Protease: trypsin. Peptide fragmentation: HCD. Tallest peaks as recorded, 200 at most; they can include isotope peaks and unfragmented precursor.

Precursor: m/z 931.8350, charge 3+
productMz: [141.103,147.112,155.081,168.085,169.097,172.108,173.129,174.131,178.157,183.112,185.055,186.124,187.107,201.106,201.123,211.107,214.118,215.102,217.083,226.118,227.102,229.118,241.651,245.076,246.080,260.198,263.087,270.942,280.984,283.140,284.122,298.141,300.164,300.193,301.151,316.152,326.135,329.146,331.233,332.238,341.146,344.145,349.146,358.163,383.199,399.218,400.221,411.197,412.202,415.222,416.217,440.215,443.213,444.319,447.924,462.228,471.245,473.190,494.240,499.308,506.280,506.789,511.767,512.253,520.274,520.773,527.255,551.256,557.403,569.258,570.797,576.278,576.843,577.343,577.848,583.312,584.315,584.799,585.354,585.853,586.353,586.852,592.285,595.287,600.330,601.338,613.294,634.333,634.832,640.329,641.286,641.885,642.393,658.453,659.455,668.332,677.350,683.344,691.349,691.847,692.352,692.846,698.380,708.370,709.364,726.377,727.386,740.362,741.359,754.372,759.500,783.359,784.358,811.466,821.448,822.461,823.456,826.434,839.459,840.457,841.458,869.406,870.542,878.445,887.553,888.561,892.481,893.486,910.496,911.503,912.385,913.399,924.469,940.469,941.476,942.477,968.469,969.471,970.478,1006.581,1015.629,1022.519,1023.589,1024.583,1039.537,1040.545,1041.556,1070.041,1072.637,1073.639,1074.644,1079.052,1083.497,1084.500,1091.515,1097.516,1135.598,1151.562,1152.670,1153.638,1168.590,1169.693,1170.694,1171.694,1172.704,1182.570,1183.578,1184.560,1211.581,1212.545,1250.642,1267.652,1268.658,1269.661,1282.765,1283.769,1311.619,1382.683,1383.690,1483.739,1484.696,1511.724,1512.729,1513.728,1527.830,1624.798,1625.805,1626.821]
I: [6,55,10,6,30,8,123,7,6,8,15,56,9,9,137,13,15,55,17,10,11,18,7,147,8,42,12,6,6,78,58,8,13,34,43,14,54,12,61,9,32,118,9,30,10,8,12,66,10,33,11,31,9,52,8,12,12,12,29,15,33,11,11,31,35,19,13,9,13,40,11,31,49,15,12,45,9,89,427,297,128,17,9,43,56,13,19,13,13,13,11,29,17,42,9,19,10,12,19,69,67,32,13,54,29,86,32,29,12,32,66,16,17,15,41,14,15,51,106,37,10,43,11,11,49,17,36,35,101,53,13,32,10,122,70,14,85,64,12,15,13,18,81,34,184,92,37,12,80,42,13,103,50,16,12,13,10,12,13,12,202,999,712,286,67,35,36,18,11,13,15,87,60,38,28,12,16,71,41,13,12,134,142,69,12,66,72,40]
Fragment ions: 147.112 = y1, 260.198 = y2, 331.233 = y3, 444.319 = y4, 557.403 = y5, 658.453 = y6, 759.500 = y7, 887.553 = y8, 1015.629 = y9, 1072.637 = y10, 1169.693 = y11, 585.354 = y11^2+, 1282.765 = y12, 641.885 = y12^2+, 201.123 = b2, 300.193 = b3, 415.222 = b4, 600.330 = b5, 826.434 = b7, 940.469 = b8, 1039.537 = b9, 520.274 = b9^2+, 1168.590 = b10, 584.799 = b10^2+, 1267.652 = b11, 634.333 = b11^2+, 1382.683 = b12, 691.847 = b12^2+, 1511.724 = b13, 1624.798 = b14, 870.542 = y8-NH3, 499.308 = y9-H2O^2+, 1152.670 = y11-NH3, 576.843 = y11-NH3^2+, 183.112 = b2-H2O, 583.312 = b5-NH3, 462.228 = b8-NH3^2+, 1022.519 = b9-NH3, 511.767 = b9-NH3^2+, 1151.562 = b10-NH3, 576.278 = b10-NH3^2+, 1250.642 = b11-NH3, 683.344 = b12-NH3^2+, 173.129 = a2, 155.081 = internal PG, 186.124 = internal NV-CO, 187.107 = internal VD-CO, 211.107 = internal VE-H2O, 214.118 = internal NV, 215.102 = internal VD, 217.083 = internal DE-CO, 227.102 = internal PE, 229.118 = internal VE, 245.076 = internal DE, 283.140 = internal PGQ, 301.151 = internal DK(+57.02), 326.135 = internal EVD-H2O, 341.146 = internal PEN, 344.145 = internal EVD, 358.163 = internal DEI, 400.221 = internal VDK(+57.02), 411.197 = internal PGQQ, 440.215 = internal PENV, 443.213 = internal VEVD, 473.190 = internal EVDE, 569.258 = internal PENVE, 613.294 = internal PGQQTT, 174.131 = a2 isotope, 246.080 = internal DE isotope, 332.238 = y3 isotope, 412.202 = internal PGQQ isotope, 520.773 = b9^2+ isotope, 577.343 = y11-NH3^2+ isotope, 577.848 = y11-NH3^2+ 2nd isotope, 584.315 = b5-NH3 isotope, 585.853 = y11^2+ isotope, 586.353 = y11^2+ 2nd isotope, 586.852 = y11^2+ 3rd isotope, 601.338 = b5 isotope, 634.832 = b11^2+ isotope, 659.455 = y6 isotope, 692.352 = b12^2+ isotope, 888.561 = y8 isotope, 941.476 = b8 isotope, 942.477 = b8 2nd isotope, 1040.545 = b9 isotope, 1041.556 = b9 2nd isotope, 1073.639 = y10 isotope, 1074.644 = y10 2nd isotope, 1170.694 = y11 isotope, 1171.694 = y11 2nd isotope, 1172.704 = y11 3rd isotope, 1268.658 = b11 isotope, 1269.661 = b11 2nd isotope, 1283.769 = y12 isotope, 1383.690 = b12 isotope, 1512.729 = b13 isotope, 1513.728 = b13 2nd isotope, 1625.805 = b14 isotope, 1626.821 = b14 2nd isotope
Peptide candidates:
#1 SLVDK(+57.02)PENVEVDEIPGQQTTLLALK	0.90
Mods: carbamidomethylation on K5
Mass error: +0.9 ppm
Bond coverage: 22 of 24
Protein: RNA-binding protein KhpA (khpA, A0A1Z3N815)
Protein positions: 14-38
Taxon: Bdellovibrio bacteriovorus
Precursor neutral mass: 2792.483 Da
Order not fixed by the main ion series: S1-L2, P6-E7